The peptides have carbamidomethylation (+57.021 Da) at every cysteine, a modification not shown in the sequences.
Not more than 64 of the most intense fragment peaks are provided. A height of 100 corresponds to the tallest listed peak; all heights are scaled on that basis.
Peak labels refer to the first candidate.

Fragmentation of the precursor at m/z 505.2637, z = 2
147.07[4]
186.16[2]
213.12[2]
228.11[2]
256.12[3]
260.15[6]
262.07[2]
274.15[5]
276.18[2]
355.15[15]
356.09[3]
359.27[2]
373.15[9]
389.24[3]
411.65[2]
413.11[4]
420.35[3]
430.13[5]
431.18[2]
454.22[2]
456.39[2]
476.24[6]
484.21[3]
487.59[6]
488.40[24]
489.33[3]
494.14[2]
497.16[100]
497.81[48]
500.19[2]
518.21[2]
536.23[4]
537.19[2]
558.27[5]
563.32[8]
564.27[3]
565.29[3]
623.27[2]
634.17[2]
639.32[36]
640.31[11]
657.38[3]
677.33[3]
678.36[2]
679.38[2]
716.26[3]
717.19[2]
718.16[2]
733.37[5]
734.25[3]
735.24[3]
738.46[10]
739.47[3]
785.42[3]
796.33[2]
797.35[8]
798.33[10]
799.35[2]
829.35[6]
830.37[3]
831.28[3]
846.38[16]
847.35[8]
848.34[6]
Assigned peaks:
y1+ +K	147.07
y2+ +E	276.18
y3+ +L	389.24
y4+ +S	476.24
y5+ +Y	639.32
y6+ +V	738.46
b7-H2O+	716.26
parent-NH3++	497.16
y5+ iso1	640.31
y6+ iso1	739.47
Proposed peptide: SPSVYSLEK - very strong
Elemental formula: C45H72N10O16; Explained intensity: 39%; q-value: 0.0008; Protein match: Enterotoxin (Z5200, A0A6M0JKV9); Protein positions: 41-49; Protein's organism: Escherichia coli; Measured neutral mass: 1008.513 Da

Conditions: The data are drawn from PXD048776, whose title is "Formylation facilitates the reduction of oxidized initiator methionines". Species sampled: Escherichia coli. Conditions of this sample: method: C18 nanoLC, Orbitrap Fusion Lumos, positive mode, DDA CID. For digestion, trypsin was used. The fragmentation method was CID. Fragments were measured at unit resolution, so match them within 0.5 m/z.